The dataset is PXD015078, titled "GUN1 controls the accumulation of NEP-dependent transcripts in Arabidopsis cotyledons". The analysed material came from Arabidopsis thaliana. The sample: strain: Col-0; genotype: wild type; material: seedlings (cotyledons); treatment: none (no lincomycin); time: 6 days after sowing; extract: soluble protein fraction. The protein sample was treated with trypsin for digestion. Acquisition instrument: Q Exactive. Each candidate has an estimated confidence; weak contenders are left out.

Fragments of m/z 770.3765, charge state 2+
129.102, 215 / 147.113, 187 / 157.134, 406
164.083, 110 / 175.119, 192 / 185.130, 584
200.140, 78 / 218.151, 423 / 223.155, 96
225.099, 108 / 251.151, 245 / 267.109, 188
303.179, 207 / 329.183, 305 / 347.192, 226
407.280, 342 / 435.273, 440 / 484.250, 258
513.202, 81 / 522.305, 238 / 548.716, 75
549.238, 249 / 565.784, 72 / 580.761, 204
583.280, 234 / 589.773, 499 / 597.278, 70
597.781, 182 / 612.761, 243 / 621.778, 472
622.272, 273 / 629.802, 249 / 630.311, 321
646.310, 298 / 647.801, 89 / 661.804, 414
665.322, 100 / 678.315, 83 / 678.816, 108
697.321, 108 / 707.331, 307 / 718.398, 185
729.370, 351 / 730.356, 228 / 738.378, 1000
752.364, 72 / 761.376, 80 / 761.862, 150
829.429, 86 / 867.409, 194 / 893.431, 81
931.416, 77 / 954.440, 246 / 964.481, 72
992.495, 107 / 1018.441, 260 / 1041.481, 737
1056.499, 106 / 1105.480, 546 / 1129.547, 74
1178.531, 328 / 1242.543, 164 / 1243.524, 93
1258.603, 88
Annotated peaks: 129.102 (y1-H2O), 147.113 (y1), 157.134 (a2), 185.130 (b2), 200.140 (y2-H2O), 218.151 (y2), 329.183 (y3-H2O), 347.192 (y3), 407.280 (a4), 435.273 (b4), 484.250 (y4), 522.305 (b5), 589.773 (y10-CH4SO^2+), 597.278 (b10^2+), 612.761 (y10-H2O^2+), 621.778 (y10^2+), 661.804 (b11^2+), 678.315 (y11^2+), 678.816 (y11^2+ isotope), 697.321 (b12^2+), 730.356 (y6-CH4SO), 738.378 (precursor-CH4SO^2+), 761.376 (precursor-H2O^2+), 761.862 (precursor-NH3^2+), 829.429 (b8-CH4SO), 867.409 (y7-CH4SO), 893.431 (b8), 931.416 (y7), 992.495 (b9-CH4SO), 1018.441 (y8), 1041.481 (y9-CH4SO), 1056.499 (b9), 1105.480 (y9), 1178.531 (y10-CH4SO), 1242.543 (y10), 1258.603 (b11-CH4SO)
Hits:
1. ALLHSSHM[Oxidation]YHEAK (firm)
Modified residues: oxidation on M8 | Molecular formula: C67H102N20O20S | Precursor mass error: +5.5 ppm | Bond coverage: 10 of 12 | Observed mass: 1538.738 Da